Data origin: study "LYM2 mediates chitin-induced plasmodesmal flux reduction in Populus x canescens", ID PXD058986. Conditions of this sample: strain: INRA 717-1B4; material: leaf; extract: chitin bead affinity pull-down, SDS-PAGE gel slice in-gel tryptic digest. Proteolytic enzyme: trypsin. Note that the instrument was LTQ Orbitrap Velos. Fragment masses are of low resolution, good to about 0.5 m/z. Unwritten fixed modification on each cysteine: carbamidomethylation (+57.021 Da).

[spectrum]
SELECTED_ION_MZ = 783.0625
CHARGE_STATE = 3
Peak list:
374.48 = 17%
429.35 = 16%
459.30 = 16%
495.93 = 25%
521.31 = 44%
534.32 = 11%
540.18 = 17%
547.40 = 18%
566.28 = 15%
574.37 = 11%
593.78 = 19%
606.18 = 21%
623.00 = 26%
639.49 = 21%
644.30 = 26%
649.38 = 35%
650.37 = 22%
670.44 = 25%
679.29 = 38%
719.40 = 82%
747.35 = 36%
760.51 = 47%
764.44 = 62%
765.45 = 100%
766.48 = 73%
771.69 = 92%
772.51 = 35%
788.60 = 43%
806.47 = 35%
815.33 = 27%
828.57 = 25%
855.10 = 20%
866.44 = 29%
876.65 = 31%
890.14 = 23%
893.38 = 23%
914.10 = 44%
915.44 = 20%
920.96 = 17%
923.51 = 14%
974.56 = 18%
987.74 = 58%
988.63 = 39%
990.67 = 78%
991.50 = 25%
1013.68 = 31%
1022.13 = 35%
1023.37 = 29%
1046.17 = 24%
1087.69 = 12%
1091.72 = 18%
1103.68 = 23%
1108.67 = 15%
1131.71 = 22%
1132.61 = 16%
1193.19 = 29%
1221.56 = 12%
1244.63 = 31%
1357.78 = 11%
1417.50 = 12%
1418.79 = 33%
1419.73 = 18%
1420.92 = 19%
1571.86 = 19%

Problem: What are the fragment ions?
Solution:
y(3) +AQR 374.48
y(4) +F 521.31
y(5) +Q 649.38
y(7) +VQ 876.65
y(8) +N 990.67
y(8)^2 495.93
y(9) +I 1103.68
y(13)^2 771.69
y(14)^2 +S 815.33
b(6) 606.18
b(7) +L 719.40
b(8) +S 806.47
b(11) +PID 1131.71
b(11)^2 566.28
b(12) +L 1244.63
b(12)^2 623.00
b(13) +I 1357.78
b(13)^2 679.29
b(17)^2 914.10
b(18)^2 +F 987.74
b(13)-18^2 670.44
y(8) M+1 991.50
b(11) M+1 1132.61

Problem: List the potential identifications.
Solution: ASM(ox)GQDLSPIDLINVQQFAQR
ID confidence: 0.99

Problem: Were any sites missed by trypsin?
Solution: Count: 0.

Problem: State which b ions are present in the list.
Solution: b6, b7, b8, b11, b12, b13, b17 and b18.